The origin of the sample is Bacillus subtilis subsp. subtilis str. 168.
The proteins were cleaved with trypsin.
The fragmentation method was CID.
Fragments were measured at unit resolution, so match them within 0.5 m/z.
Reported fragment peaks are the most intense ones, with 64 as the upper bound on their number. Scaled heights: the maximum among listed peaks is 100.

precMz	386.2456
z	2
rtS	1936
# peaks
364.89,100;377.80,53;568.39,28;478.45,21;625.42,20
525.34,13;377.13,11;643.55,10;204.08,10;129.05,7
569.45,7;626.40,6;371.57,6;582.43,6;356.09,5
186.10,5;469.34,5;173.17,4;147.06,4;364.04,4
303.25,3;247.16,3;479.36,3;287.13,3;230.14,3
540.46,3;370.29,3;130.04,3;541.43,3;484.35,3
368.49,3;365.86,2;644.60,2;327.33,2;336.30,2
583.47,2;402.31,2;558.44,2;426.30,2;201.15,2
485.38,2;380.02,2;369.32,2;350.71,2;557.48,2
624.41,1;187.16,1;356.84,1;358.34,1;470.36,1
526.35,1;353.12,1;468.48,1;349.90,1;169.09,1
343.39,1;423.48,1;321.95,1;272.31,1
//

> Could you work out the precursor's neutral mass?
770.477 Da. Working: subtract the proton mass 1.00728 from the m/z, then multiply by 2.

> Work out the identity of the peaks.
147.06 -> y1, 204.08 -> y2, 303.25 -> y3, 336.30 -> y6++, 370.29 -> b3, 469.34 -> b4, 568.39 -> b5, 625.42 -> b6, 129.05 -> y1-H2O, 377.13 -> precursor-H2O++, 470.36 -> b4 iso1, 569.45 -> b5 iso1, 626.40 -> b6 iso1

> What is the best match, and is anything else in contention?
[Carbamyl]-GLRVVGK [0.85] or something else [0.15]

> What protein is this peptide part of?
Aconitate hydratase A (citB, P09339), residues 677 to 683.

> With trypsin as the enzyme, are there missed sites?
Missed sites: 1, after R3.